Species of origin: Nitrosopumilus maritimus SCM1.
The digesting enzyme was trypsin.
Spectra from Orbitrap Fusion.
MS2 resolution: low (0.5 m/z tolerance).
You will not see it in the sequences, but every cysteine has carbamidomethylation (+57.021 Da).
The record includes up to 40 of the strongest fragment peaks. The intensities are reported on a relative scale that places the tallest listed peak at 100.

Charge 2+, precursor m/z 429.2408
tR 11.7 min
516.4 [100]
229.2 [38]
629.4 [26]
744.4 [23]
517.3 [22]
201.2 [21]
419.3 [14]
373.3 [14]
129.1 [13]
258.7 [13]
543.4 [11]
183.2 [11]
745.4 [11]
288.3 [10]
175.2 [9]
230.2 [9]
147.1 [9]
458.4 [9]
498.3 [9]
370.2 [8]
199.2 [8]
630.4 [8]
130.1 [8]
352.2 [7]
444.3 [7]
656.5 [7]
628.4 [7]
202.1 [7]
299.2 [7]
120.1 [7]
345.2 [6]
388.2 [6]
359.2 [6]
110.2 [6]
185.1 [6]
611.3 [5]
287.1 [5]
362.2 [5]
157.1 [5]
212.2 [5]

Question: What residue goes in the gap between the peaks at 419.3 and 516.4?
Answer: Measured gap 97.1 versus residue mass 97.1: a match to proline (P).

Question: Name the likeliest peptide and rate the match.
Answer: IDLPGGSAK
Assignment confidence: 99%

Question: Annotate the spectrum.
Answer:
mz,ion
147.1,y1 +K
362.2,y4 +GSA
419.3,y5 +G
516.4,y6 +P
258.7,y6^2
629.4,y7 +L
744.4,y8 +D
229.2,b2 +ID
129.1,y1-H2O
287.1,y3-H2O
288.3,y3-NH3
345.2,y4-NH3
498.3,y6-H2O
611.3,y7-H2O
201.2,a2 or y2-NH3
517.3,y6 M+1
630.4,y7 M+1
745.4,y8 M+1

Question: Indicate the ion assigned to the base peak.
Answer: At m/z 516.4 the ion is y6, which denotes the last 6 residues (PGGSAK), charge 1+.